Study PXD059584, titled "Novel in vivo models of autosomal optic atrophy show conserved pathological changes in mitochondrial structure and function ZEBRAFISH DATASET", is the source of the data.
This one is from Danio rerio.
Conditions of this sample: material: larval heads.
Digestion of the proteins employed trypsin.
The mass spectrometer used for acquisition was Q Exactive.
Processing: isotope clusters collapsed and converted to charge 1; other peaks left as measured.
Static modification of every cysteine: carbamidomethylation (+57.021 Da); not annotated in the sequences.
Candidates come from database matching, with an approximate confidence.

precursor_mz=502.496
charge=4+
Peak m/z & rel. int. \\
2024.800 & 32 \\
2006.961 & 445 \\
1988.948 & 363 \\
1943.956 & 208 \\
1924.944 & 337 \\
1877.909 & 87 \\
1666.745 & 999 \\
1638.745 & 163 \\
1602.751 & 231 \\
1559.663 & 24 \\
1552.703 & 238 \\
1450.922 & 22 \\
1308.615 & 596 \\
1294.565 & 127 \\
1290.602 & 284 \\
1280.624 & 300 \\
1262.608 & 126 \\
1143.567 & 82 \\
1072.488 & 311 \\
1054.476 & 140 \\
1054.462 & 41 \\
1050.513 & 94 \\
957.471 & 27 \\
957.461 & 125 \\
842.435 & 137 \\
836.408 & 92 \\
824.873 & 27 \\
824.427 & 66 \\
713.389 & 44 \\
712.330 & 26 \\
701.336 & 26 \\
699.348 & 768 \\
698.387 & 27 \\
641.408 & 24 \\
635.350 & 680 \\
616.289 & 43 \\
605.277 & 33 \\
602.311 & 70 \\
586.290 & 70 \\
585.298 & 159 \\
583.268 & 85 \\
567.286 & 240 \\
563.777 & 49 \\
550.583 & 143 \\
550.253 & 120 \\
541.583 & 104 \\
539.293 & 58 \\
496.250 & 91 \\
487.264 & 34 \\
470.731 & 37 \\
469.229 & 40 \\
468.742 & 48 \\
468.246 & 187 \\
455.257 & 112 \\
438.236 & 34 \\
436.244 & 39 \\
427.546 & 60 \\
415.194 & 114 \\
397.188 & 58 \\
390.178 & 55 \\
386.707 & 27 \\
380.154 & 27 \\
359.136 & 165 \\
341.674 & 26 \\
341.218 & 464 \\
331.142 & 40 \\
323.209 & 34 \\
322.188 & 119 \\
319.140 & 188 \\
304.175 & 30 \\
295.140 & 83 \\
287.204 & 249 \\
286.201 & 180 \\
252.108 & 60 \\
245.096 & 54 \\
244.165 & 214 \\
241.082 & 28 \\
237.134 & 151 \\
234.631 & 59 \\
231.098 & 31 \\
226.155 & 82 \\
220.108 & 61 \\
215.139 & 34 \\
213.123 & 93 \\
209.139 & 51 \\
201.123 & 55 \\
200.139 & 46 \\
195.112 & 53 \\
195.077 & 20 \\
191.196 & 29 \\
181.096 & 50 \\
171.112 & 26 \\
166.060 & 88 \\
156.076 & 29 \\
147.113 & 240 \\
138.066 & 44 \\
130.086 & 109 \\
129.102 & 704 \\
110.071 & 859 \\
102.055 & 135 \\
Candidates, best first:
1. EERVAKEDDVHPM[+15.9949]NPPK | 0.99
Mods: oxidation on M13 | Theoretical neutral mass: 2005.9527 Da | Intensity explained: 72% | Backbone bonds with an ion: 14 of 16
Fragment assignments: y1 +K 147.113, y2 +P 244.165, y3 +P 341.218, y3^2 171.112, y4 +N 455.257, y6 +PM[+15.9949] 699.348, y7 +H 836.408, y8^2 +V 468.246, y10^2 +DD 583.268, y11 +E 1294.565, y16 1877.909, b3 +EER 415.194, b5 +VA 585.298, b6 +K 713.389, b7 +E 842.435, b8 +D 957.461, b9 +D 1072.488, b11 +VH 1308.615, b12^3 +P 469.229, b13 +M[+15.9949] 1552.703, b14 +N 1666.745, y1-H2O 129.102, y1-NH3 130.086, y2-H2O 226.155, y3-H2O 323.209, y4-NH3 438.236, y6-CH4SO 635.350, y8-CH4SO^2 436.244, b2-H2O 241.082, b4-H2O 496.250, b5-H2O 567.286, b7-H2O 824.427, b9-H2O 1054.476, b11-H2O 1290.602, b14-CH4SO 1602.751, b14-H2O^2 824.873, a1 102.055, a2 231.098, a11 1280.624, a14 1638.745, precursor 2006.961, PP internal 195.112, AK internal 200.139, VH-CO internal 209.139, VH internal 237.134, PM[+15.9949] internal 245.096, PM[+15.9949]N internal 359.136, Imm-H 110.071